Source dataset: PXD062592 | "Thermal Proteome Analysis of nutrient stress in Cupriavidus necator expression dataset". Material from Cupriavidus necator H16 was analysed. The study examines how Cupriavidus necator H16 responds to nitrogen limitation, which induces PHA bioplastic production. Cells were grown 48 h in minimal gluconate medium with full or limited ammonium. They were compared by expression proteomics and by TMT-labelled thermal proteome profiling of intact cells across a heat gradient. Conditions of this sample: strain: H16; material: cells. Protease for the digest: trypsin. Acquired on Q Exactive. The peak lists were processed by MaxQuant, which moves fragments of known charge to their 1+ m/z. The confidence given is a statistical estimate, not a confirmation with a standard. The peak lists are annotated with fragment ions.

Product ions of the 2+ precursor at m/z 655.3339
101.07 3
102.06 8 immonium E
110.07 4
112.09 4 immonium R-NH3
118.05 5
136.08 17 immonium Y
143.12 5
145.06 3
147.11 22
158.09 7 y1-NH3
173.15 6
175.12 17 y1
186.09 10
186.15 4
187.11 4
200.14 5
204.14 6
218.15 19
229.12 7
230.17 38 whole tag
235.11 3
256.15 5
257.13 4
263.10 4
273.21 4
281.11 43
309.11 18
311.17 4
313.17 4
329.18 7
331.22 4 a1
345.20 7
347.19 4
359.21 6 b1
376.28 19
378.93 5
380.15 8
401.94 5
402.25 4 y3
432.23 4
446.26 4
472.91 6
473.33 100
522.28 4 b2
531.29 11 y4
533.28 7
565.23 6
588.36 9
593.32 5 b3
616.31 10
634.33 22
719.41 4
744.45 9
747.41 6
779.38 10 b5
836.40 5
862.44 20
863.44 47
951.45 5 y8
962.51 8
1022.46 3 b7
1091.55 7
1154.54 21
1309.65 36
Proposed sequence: (tmt)-EYAADENLR (45%); else (tmt)-EYAADENIR (45%)
Measured neutral mass: 1308.653 Da